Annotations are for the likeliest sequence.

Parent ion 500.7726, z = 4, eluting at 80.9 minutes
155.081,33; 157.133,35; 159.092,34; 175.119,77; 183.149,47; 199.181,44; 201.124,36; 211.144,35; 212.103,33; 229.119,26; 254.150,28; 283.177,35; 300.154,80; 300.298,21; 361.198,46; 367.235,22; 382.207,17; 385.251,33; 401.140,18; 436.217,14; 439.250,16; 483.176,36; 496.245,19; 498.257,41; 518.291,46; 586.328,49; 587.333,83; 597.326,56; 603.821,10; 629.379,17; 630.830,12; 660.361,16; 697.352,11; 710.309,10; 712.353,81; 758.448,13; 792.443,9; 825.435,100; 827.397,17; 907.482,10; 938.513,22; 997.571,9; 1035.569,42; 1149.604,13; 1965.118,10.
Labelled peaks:
175.12 y1 +R
361.20 y2 +W
498.26 y3 +H
597.33 y4 +V
712.35 y5 +D
825.44 y6 +L
938.51 y7 +L
1035.57 y8 +P
518.29 y8++
300.15 b3 +ADL
630.83 y10-NH3++
155.08 internal GP
183.15 internal PL-CO
201.12 internal DL-CO
211.14 internal PL
212.10 internal NP
229.12 internal DL
254.15 internal PGV
382.21 internal PGVQ
159.09 immonium W
Best hit: ADLIGPGVQNPLLDVHWR (prob. 99%)
PTMs: none; Calculated monoisotopic mass: 1999.0639 Da; Explained intensity: 61%; Cleavages seen: 9 of 17; Taxon: Mus musculus; Order not shown by the fragments: A1-L3, I4-N10

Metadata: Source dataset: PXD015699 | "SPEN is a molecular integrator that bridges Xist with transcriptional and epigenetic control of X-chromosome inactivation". Source species: Mus musculus. Experimental condition: material: nuclear extract; extract: GFP-trap immunoprecipitate. The digest was prepared with trypsin. The peptide ions were fragmented by HCD; the mass spectrometer was Q Exactive HF-X.